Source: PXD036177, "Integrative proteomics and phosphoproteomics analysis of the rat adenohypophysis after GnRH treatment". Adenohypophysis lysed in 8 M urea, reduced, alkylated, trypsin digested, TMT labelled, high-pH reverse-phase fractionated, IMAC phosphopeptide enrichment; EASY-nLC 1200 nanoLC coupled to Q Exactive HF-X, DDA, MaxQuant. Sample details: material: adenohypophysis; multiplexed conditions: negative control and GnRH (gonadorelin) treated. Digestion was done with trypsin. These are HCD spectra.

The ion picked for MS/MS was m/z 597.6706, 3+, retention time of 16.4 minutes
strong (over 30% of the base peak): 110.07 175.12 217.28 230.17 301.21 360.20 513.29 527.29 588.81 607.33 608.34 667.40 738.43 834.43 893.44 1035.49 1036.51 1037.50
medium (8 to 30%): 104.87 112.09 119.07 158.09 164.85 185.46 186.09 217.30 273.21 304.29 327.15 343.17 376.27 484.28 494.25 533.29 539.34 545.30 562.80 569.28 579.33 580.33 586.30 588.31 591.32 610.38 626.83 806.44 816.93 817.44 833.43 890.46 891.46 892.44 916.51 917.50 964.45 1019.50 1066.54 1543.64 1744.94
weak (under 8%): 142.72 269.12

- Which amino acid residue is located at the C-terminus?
  That is lysine (K).

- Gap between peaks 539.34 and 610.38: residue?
  The spacing of 71.04 matches alanine (A), whose residue mass is 71.04.

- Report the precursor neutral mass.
  It comes to 1789.990 Da, via (m/z − 1.00728) × 3.

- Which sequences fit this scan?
  (+229.16)-RDLTGSGHAGAYK(+229.16) 99%

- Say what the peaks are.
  [(110.07, "H immonium"), (112.09, "R-NH3 immonium"), (230.17, "cleaved tag"), (376.27, "y1"), (484.28, "b2-NH3"), (527.29, "b8++"), (539.34, "y2"), (562.80, "b9++"), (591.32, "b10++"), (610.38, "y3"), (626.83, "b11++"), (667.40, "y4"), (738.43, "y5"), (916.51, "b7")]

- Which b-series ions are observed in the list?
  b7, b8, b9, b10 and b11.